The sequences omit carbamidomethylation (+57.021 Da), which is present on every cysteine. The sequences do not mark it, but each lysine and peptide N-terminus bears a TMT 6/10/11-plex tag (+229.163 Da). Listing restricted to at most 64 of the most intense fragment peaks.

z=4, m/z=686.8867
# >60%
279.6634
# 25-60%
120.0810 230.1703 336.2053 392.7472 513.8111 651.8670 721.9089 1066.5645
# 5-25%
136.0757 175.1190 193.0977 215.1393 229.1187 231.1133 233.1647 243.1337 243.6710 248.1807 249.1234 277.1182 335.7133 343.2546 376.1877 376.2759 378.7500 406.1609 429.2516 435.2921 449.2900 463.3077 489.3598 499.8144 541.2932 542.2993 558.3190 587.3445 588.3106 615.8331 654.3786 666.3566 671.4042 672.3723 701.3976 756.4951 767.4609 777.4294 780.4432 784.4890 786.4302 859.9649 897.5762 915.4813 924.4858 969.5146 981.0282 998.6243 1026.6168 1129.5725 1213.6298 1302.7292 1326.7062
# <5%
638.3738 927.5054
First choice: RGDLIIEFEVIFPERIPQTSR, 0.99
Modified residues: only the fixed ones | Elemental formula: C122[13C]4H203N32[15N]O35 | Theoretical neutral mass: 2743.5224 Da | Explained intensity: 82% | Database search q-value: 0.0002 | From protein: DnaJ homolog subfamily B member 1 (DNAJB1, P25685) | Protein positions: 311-331 | Protein's organism: Homo sapiens | Measured neutral mass: 2743.518 Da | Order not shown by the fragments: R1-D3, P13-E14, P17-S20
Annotated peaks: y1+ (175.12), y5+ (588.31), y6+ (701.40), y7++ (429.25), y9++ (542.30), y10++ (615.83), y11++ (672.37), y12++ (721.91), y13++ (786.43), y14++ (859.96), y15++ (924.49), y16++ (981.03), b3+ (558.32), b3++ (279.66), b4+ (671.40), b4++ (336.21), b5+ (784.49), b5++ (392.75), b6+ (897.58), b6++ (449.29), b7+ (1026.62), b7++ (513.81), b8++ (587.34), b9+ (1302.73), b9++ (651.87), y8-NH3+ (969.51), y9-NH3+ (1066.56), y10-NH3+ (1213.63), y11-NH3+ (1326.71), y13-H2O++ (777.43), y15-H2O++ (915.48), b3-NH3+ (541.29), b4-NH3+ (654.38), b5-NH3+ (767.46), a5+ (756.50), a7+ (998.62), IE-CO internal (215.14), DL internal (229.12), IE internal (243.13), EF-CO internal (249.12), EF internal (277.12), FEV internal (376.19), EFE internal (406.16), Imm-F (120.08), cleaved tag (230.17)

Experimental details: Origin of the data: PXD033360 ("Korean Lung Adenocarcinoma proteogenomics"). Biological source: Homo sapiens. Sample conditions: material: lung tissue; clinical group: never-smoker lung adenocarcinoma without EGFR or ALK alteration; extract: tryptic peptides, high-pH reversed-phase fraction, global proteome; fraction: 1. The proteins underwent trypsin digestion. MS instrument: Q Exactive | fragmentation: HCD.